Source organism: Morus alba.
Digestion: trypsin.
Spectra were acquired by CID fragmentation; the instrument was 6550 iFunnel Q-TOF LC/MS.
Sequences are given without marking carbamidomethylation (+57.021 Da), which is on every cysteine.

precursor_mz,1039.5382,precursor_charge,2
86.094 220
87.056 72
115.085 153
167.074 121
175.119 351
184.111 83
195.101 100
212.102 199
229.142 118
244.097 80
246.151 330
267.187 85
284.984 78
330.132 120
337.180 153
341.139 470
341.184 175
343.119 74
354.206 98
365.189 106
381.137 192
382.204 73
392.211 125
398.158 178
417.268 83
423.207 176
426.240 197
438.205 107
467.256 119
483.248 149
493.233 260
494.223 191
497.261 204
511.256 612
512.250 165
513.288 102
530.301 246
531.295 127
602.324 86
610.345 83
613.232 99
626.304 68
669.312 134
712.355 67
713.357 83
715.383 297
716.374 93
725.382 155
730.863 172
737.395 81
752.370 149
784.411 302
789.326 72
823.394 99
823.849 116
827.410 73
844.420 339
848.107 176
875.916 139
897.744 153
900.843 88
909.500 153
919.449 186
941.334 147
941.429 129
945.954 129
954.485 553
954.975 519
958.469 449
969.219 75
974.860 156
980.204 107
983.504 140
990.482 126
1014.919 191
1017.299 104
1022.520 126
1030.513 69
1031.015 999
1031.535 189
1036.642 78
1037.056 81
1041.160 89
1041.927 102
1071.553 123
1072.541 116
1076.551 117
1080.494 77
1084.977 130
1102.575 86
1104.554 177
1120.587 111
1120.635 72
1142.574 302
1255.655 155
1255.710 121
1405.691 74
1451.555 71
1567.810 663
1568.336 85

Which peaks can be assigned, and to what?
1031.015 = precursor-NH3++, 1567.810 = y15+, 511.256 = b5+, 954.485 = y18++, 958.469 = y9+, 175.119 = y1+, 844.420 = y8+, 784.411 = y15++, 1142.574 = y11+, 715.383 = y7+, 493.233 = b5-H2O+, 530.301 = y5+, 86.094 = imm(L/I), 212.102 = int(PN), 494.223 = b5-NH3+, 919.449 = b9-NH3+, 1255.655 = y12+, 945.954 = y18-NH3++, 941.429 = y9-NH3+, 990.482 = b10-NH3+, 1071.553 = y10+, 1120.587 = b11+, 365.189 = b4-NH3+, 513.288 = y5-NH3+, 823.394 = b8+, 1102.575 = b11-H2O+, 382.204 = b4+, 827.410 = y8-NH3+, 87.056 = imm(N), 1030.513 = precursor-H2O++

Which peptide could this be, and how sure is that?
IGPNEPSQLAINENANGLAR [99%]

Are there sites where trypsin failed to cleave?
No, none.

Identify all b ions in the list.
b4, b5, b8 and b11.